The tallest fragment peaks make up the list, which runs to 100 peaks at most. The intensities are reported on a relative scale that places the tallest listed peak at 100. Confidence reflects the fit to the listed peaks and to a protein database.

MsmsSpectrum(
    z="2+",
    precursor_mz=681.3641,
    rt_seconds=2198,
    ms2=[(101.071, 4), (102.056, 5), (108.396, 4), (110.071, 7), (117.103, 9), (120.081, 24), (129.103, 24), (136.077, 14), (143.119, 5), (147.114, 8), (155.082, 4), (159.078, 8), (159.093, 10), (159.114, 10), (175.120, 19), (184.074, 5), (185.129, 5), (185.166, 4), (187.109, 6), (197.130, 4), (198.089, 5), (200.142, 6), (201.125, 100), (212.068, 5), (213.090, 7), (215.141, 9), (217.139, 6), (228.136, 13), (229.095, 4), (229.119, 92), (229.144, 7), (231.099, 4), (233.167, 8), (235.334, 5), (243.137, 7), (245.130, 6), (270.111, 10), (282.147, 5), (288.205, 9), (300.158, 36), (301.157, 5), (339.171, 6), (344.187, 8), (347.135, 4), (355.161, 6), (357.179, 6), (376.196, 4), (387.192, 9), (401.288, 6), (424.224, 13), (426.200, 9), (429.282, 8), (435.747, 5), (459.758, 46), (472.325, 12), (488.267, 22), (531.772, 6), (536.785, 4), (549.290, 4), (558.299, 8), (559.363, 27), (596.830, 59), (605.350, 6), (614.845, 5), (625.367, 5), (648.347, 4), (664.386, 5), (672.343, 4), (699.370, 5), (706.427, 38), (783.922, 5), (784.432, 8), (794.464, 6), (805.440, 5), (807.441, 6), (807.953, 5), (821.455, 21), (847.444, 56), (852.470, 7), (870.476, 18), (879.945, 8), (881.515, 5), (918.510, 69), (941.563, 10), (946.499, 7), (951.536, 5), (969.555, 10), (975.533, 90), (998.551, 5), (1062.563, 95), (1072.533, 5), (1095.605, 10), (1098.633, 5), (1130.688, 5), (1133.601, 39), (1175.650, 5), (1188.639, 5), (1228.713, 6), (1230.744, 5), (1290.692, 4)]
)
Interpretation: DLASGPDFSALLR
Certainty: 99%
Close rivals: nothing close
Cleavages seen: 11 of 12 | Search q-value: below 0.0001 | Protein match: tRNA-2-methylthio-N(6)-dimethylallyladenosine synthase (miaB, A0A8S0X5U3) | Location: 212-224 | Taxon: Acididesulfobacillus acetoxydans | Residues the ladder does not order: D1-L2
Fragment ions:
201.13 → a2
1062.56 → y10
229.12 → b2
975.53 → y9
918.51 → y8
459.76 → y8^2+
1133.60 → y11
706.43 → y6
300.16 → b3
559.36 → y5
120.08 → imm. F
488.27 → y9^2+
821.46 → y7
175.12 → y1
472.33 → y4
270.11 → GPD internal
387.19 → b4
426.20 → b5-H2O
288.21 → y2
159.08 → AS internal
558.30 → y11-H2O^2+
213.09 → PD internal
401.29 → y3
614.85 → y12-H2O^2+
282.15 → b3-H2O
185.13 → LA internal
155.08 → GP internal
Probably co-isolated: GLPPWIAGLDAPR [z=2] - b6 664.39, y9 998.55, y10 1095.61, b12 1188.64

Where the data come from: organism=Acididesulfobacillus acetoxydans. Sample details: strain: DSM 29876; material: cells; medium: anoxic basal medium with glycerol and yeast extract; time: mid-exponential phase; treatment: nitrate as electron acceptor (20 mM nitrate). Digested with trypsin. Spectra were recorded on Orbitrap Exploris 480 using HCD fragmentation.